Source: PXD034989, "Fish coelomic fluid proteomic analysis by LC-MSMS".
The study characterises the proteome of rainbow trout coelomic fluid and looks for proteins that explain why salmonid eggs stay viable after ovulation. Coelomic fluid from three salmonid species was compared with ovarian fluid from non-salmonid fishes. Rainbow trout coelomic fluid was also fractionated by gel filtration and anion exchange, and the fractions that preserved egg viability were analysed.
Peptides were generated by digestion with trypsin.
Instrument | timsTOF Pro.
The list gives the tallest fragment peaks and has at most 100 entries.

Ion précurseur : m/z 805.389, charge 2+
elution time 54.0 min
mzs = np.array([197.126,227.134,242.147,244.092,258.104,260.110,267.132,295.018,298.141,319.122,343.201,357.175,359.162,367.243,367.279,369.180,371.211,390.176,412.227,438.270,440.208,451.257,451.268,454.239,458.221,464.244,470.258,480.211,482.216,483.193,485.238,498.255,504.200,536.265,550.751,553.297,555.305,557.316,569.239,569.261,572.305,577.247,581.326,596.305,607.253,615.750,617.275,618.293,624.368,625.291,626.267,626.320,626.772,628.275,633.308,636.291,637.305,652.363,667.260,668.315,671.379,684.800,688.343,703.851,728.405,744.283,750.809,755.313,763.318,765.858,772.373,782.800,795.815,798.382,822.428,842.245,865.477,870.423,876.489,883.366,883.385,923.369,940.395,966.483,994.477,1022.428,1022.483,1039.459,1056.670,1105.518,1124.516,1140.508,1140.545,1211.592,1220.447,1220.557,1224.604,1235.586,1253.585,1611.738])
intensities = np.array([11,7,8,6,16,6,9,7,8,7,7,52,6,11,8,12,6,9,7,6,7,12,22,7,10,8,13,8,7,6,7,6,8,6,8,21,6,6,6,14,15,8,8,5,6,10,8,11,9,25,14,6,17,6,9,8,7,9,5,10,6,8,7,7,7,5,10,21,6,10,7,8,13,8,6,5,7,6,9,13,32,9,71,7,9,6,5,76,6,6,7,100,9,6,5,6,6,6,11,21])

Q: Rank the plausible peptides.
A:
- DAAVLTVGQEGSFC[+57.0215]R (99%)

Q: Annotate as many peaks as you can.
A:
242.15,AAV internal
258.10,b3
357.18,b4
470.26,b5
482.22,y3
553.30,b6-H2O
618.29,y11-H2O(2+)
626.27,y5
652.36,b7-H2O
668.32,y12-NH3(2+)
755.31,y6
883.37,y7
923.37,y8-NH3
940.40,y8
966.48,b10-H2O
1022.43,y9-NH3
1039.46,y9
1140.51,y10
1235.59,y11-H2O
1253.59,y11

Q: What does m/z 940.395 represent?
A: That peak, m/z 940.395, is y8: the last 8 residues (GQEGSFCR), charge 1+.

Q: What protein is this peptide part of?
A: Hepatocyte growth factor (LOC106561209, A0A1S3KP78, Salmo salar), residues 406 to 420 (other genes whose proteins hold it: 2).

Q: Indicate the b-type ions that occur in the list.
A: b3, b4 and b5.

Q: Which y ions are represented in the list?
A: y3, y5, y6, y7, y8, y9, y10 and y11.